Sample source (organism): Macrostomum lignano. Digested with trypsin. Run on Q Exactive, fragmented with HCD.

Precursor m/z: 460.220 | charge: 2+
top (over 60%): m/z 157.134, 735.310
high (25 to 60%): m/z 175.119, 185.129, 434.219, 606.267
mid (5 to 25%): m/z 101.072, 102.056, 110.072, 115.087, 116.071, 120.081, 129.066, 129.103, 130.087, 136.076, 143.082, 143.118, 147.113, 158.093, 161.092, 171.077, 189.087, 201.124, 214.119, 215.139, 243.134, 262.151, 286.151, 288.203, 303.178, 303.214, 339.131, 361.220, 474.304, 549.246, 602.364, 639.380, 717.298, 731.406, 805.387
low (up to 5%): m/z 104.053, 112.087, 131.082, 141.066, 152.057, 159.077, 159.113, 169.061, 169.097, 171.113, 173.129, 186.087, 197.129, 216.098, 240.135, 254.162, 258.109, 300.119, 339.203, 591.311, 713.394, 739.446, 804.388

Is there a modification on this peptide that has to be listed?
No reportable modification.

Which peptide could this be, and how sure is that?
ALEGDMQR (secure)

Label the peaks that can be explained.
Q immonium 101.072
E immonium 102.056
M immonium 104.053
R-NH3 immonium 112.087
a2 157.134
y1-NH3 158.093
y1 175.119
b2 185.129
internal LE-CO 215.139
internal LE 243.134
y2-NH3 286.151
y2 303.178
y3 434.219
y4 549.246
y5 606.267
y6-H2O 717.298
y6 735.310